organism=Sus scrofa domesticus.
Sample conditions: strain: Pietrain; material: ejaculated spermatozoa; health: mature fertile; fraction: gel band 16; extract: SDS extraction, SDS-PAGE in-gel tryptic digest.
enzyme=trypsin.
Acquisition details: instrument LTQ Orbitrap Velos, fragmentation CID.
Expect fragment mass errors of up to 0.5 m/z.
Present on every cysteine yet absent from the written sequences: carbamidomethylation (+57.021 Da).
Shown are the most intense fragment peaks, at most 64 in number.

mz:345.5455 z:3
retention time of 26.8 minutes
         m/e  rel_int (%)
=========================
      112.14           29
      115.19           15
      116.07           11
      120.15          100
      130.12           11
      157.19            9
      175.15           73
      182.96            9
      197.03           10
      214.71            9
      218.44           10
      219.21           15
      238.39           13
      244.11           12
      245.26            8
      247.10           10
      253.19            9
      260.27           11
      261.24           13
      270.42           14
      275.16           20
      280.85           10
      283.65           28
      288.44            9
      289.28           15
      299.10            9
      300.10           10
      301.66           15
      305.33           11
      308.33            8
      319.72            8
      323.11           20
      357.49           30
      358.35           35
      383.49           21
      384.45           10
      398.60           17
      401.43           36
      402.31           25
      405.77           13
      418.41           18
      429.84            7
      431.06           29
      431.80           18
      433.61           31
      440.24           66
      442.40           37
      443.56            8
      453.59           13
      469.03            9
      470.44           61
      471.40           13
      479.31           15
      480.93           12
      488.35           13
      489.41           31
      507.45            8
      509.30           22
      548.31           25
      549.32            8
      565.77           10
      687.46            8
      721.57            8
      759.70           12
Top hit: RLSLFSRR (confidence 98%)
Precursor error: +0.2 ppm | Source protein: Testis expressed 54 (TEX54, A0A8W4FMD0) | Neutral mass: 1033.615 Da | Residues whose order the peaks leave open: S6-R7
Annotated peaks: 175.15 y1, 418.41 y3, 383.49 y6^2, 440.24 y7^2, 270.42 b2, 357.49 b3, 470.44 b4, 687.46 b6-NH3, 431.06 b7^2 or y7-H2O^2, 120.15 immonium F, 471.40 b4 M+1